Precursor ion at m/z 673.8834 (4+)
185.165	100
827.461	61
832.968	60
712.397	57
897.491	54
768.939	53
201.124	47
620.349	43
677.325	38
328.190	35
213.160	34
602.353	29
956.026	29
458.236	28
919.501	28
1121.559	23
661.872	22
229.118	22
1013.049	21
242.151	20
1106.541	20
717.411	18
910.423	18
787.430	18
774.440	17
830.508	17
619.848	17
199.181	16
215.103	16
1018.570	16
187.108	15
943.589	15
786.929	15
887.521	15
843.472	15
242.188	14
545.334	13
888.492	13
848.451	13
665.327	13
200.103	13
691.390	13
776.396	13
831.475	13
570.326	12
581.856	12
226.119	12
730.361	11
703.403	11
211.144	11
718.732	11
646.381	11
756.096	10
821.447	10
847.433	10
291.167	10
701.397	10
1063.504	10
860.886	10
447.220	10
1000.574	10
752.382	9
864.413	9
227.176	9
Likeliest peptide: VIDVLKNPQLAEEDKILATPTLSK[Carbamidomethyl]
Certainty: very low
Other possibilities: VIDVLKNPQLAEEDK[Carbamidomethyl]ILATPTLSK (very low); VIDVLKNPQLAEED[Carbamidomethyl]KILATPTLSK (very low); VIDVLKNPQLAEE[Carbamidomethyl]DKILATPTLSK (very low)
Neutral mass: 2691.504 Da
Peak labels for the leading candidate:
185.165	100 "a2"
827.461	61 "y22+++"
832.968	60 "?"
712.397	57 "?"
897.491	54 "?"
768.939	53 "?"
201.124	47 "?"
620.349	43 "?"
677.325	38 "?"
328.190	35 "b3"
213.160	34 "b2"
602.353	29 "y5"
956.026	29 "y17++"
458.236	28 "?"
919.501	28 "?"
1121.559	23 "?"
661.872	22 "?"
229.118	22 "?"
1013.049	21 "y18++"
242.151	20 "?"
1106.541	20 "?"
717.411	18 "?"
910.423	18 "?"
787.430	18 "y14++ isotope"
774.440	17 "y7"
830.508	17 "?"
619.848	17 "?"
199.181	16 "?"
215.103	16 "?"
1018.570	16 "?"
187.108	15 "y1-NH3"
943.589	15 "?"
786.929	15 "y14++"
887.521	15 "y8"
843.472	15 "y15++"
242.188	14 "?"
545.334	13 "?"
888.492	13 "?"
848.451	13 "?"
665.327	13 "?"
200.103	13 "?"
691.390	13 "?"
776.396	13 "?"
831.475	13 "?"
570.326	12 "?"
581.856	12 "?"
226.119	12 "?"
730.361	11 "?"
703.403	11 "y6"
211.144	11 "?"
718.732	11 "?"
646.381	11 "?"
756.096	10 "y20+++"
821.447	10 "?"
847.433	10 "?"
291.167	10 "y2"
701.397	10 "?"
1063.504	10 "?"
860.886	10 "?"
447.220	10 "?"
1000.574	10 "?"
752.382	9 "?"
864.413	9 "?"
227.176	9 "?"

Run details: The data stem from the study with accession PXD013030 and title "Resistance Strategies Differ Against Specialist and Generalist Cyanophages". The proteins underwent trypsin digestion. The instrument was Q Exactive, and the fragmentation method was HCD.